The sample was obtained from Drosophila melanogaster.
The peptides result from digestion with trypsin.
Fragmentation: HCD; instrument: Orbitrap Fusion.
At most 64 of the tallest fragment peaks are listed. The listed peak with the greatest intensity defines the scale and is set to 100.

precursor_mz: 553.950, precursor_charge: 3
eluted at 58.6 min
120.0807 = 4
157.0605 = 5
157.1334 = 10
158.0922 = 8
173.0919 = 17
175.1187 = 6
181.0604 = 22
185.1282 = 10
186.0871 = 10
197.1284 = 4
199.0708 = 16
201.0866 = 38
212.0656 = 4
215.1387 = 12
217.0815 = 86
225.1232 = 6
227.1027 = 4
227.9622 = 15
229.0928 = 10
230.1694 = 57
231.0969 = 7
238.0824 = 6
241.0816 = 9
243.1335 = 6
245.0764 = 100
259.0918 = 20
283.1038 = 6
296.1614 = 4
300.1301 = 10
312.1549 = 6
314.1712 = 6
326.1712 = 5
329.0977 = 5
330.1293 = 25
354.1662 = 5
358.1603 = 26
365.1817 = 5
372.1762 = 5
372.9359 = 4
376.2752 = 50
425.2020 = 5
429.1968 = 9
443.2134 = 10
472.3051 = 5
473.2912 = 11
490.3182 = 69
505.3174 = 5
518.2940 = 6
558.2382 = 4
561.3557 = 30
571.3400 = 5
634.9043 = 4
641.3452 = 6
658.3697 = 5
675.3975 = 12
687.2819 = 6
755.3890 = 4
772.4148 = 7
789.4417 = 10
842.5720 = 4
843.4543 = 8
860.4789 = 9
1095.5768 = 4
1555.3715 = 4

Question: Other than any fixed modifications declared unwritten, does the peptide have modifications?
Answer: The answer is yes: a TMT 6/10/11-plex tag on K13.

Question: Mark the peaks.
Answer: 376.28 [y1], 490.32 [y2], 561.36 [y3], 675.40 [y4], 789.44 [y5], 860.48 [y6], 245.08 [b2], 358.16 [b3], 429.20 [b4], 558.24 [b5], 687.28 [b6], 472.31 [y2-H2O], 473.29 [y2-NH3], 658.37 [y4-NH3], 772.41 [y5-NH3], 843.45 [y6-NH3], 217.08 [a2], 157.13 [int(LA-CO)], 158.09 [int(AN-CO)], 173.09 [int(AE-CO)], 185.13 [int(LA)], 186.09 [int(AN)], 201.09 [int(AE)], 215.14 [int(EL-CO)], 225.12 [int(EL-H2O)], 229.09 [int(NN)], 231.10 [int(EE-CO)], 241.08 [int(EE-H2O)], 243.13 [int(EL)], 259.09 [int(EE)], 296.16 [int(ELA-H2O)], 300.13 [int(ANN)], 314.17 [int(ELA)], 330.13 [int(AEE)], 354.17 [int(EEI-H2O)], 372.18 [int(EEI)], 443.21 [int(ELAE)], 230.17 [cleaved tag]

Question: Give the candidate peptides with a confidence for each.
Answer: DELAEEIANNANK[TMT6plex]
Confidence: 0.99

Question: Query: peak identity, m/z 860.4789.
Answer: m/z 860.4789 corresponds to y6, i.e. the last 6 residues (ANNANK), charge 1+.

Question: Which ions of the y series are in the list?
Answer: y1, y2, y3, y4, y5 and y6.